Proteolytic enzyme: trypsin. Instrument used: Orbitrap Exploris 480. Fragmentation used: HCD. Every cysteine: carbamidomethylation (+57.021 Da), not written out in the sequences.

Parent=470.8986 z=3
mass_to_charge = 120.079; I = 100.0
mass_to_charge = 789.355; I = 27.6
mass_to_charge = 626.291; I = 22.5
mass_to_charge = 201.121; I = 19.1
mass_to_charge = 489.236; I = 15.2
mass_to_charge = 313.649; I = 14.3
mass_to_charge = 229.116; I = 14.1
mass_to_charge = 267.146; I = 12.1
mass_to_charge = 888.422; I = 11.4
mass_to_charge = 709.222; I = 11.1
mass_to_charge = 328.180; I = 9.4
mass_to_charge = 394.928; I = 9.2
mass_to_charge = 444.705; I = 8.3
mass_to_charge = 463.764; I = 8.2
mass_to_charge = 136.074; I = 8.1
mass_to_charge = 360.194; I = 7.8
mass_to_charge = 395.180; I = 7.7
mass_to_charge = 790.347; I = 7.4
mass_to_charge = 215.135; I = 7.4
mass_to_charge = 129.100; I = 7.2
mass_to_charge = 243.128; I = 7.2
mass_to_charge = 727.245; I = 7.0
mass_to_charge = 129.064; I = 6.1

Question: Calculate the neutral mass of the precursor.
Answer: (m/z − 1.00728) × 3 = 1409.674 Da.

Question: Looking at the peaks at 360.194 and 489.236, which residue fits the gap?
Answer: The interval measures 129.042 and matches glutamate (E), residue mass 129.043.

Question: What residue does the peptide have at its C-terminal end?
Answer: R = arginine.

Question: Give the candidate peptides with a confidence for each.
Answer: FFDIVYHENAR
Probability: 99%
Other candidates: none

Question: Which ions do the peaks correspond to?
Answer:
y3+ +NAR 360.194
y4+ +E 489.236
y5+ +H 626.291
y5++ 313.649
y6+ +Y 789.355
y6++ 395.180
y7+ +V 888.422
a2+ 267.146
internal-DI-CO 201.121
internal-DI 229.116
internal-DIV 328.180
imm. F 120.079
imm. Y 136.074

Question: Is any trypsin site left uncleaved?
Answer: No missed sites.